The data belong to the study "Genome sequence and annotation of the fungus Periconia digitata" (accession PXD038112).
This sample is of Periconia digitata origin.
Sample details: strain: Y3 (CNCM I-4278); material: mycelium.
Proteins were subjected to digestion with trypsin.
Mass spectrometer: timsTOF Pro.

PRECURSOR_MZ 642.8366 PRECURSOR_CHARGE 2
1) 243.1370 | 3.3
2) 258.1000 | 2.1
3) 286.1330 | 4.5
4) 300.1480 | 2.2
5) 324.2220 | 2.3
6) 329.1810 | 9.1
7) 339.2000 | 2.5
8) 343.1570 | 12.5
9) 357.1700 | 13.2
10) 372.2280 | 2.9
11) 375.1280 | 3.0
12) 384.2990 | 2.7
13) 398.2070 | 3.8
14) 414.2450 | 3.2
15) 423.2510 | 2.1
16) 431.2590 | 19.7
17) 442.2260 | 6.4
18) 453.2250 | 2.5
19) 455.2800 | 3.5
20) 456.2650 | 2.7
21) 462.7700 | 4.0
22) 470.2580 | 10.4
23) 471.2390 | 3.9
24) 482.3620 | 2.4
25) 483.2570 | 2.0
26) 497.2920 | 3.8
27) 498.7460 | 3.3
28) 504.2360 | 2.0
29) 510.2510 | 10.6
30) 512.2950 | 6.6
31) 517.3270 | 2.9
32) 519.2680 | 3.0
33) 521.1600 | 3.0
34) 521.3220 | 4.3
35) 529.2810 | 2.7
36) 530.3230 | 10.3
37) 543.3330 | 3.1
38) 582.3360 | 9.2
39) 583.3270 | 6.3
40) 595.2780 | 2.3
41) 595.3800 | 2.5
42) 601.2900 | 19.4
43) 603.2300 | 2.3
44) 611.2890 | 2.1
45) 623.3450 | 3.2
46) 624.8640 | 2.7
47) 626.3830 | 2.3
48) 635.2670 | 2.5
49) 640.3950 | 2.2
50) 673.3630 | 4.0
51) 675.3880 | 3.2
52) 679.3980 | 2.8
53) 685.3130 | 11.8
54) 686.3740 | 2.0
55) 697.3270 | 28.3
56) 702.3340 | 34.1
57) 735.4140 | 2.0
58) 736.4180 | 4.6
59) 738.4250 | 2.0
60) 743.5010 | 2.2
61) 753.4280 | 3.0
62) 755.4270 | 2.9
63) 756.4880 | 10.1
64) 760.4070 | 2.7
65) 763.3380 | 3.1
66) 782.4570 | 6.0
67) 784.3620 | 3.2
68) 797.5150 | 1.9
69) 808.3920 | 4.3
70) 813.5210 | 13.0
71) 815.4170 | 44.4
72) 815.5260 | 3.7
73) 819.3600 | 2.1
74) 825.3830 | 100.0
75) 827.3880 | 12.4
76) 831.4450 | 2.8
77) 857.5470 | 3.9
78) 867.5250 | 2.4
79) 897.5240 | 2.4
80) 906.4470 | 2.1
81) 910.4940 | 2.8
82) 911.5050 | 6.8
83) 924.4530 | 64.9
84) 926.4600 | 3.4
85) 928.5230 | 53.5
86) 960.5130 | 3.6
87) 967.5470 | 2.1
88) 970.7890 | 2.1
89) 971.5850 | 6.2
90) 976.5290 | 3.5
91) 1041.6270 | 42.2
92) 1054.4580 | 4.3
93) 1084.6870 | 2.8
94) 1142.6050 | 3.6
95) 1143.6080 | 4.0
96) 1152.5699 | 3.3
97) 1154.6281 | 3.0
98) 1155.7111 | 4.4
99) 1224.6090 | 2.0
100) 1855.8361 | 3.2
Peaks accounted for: {"504.2360": "y4", "601.2900": "y5 +P", "702.3340": "y6 +T", "815.4170": "y7 +L", "928.5230": "y8 +L", "1142.6050": "y10 +DV", "357.1700": "b3 +(+43.01)-VDV", "470.2580": "b4 +L", "910.4940": "b8", "685.3130": "y6-NH3", "343.1570": "y6-NH3^2", "329.1810": "a3", "1143.6080": "y10+i"}
Match: (+43.01)-VDVLLTPEAER
Reliability: 80%
Could also be: another sequence or form 20%
Measured neutral mass: 1283.659 Da